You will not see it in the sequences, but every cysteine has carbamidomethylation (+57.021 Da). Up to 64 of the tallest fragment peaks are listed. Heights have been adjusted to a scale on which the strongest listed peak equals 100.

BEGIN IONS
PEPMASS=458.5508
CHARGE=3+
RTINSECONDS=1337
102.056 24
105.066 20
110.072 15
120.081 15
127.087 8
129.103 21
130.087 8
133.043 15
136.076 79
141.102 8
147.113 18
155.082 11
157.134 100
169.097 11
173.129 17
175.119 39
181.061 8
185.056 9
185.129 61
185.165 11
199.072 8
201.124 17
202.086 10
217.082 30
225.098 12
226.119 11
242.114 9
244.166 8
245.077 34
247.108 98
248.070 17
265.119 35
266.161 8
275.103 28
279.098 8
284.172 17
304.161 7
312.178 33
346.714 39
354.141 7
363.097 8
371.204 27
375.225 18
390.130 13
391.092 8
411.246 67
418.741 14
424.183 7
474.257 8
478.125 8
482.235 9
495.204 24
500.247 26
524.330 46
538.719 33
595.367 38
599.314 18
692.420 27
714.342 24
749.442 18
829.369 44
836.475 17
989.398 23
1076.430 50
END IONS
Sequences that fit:
1) IALSCDDVESHK (confidence 0.99)
PTMs: only the fixed ones | Error: +0.9 ppm | Share of listed intensity explained: 40% | Bond coverage: 10 of 11 | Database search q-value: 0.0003 | From protein: Peroxiredoxin-6-like (LOC116304834, A0A6P8IU89) | Neutral mass: 1372.631 Da | Residues the ladder does not order: I1-A2
Peaks accounted for: 102.056 = imm E | 110.072 = imm H | 129.103 = y1-18 | 130.087 = y1-17 | 133.043 = imm C(cam) | 147.113 = y1 | 157.134 = a2 | 185.129 = b2 | 242.114 = y4-17^2 | 266.161 = y2-18 | 284.172 = y2 | 354.141 = int(ESH) | 363.097 = int(SCD) | 371.204 = y3 | 391.092 = int(CDD) | 478.125 = int(SCDD) | 482.235 = y4-18 | 495.204 = y8^2 | 500.247 = y4 | 538.719 = y9^2 | 599.314 = y5 | 714.342 = y6 | 829.369 = y7 | 989.398 = y8 | 1076.430 = y9

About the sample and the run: The sample was obtained from Actinia fragacea. Sample conditions: extract: SDT buffer protein extract, trypsin digest. Proteins were cut into peptides with trypsin. Spectra were recorded on Q Exactive HF using HCD fragmentation.